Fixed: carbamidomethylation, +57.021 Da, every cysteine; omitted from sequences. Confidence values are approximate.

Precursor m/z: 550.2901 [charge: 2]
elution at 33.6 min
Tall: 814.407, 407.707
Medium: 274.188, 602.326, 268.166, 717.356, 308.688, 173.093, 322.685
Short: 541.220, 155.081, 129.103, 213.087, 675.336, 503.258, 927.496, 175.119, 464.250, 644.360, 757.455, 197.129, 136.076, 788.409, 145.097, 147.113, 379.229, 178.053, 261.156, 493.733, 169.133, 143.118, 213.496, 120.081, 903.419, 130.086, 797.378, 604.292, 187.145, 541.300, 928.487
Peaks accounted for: 175.119 [y1]; 274.188 [y2]; 503.258 [y4]; 602.326 [y5]; 717.356 [y6]; 814.407 [y7]; 407.707 [y7^2+]; 927.496 [y8]; 464.250 [y8^2+]; 173.093 [b2]; 797.378 [y7-17]; 155.081 [b2-18]; 268.166 [b3-18]; 145.097 [a2]; 213.087 [int(PD)]
Match: ATLPDVNDVR (almost certain, 99%)
Mods: none | Monoisotopic mass: 1098.5669 Da | Mass error: -1.2 ppm | Bonds covered: 7 of 9 | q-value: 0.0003 | Source protein: protein-tyrosine-phosphatase (ptprh, A0A8M6YYB8) | Species: Danio rerio | Neutral mass: 1098.566 Da | Order not shown by the fragments: A1-T2, N7-D8

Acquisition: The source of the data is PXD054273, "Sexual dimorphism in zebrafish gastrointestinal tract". The material is from Danio rerio. The sample: material: gastrointestinal tract. Proteins were cut into peptides with trypsin. Instrument used: Q Exactive HF. Fragmentation used: HCD.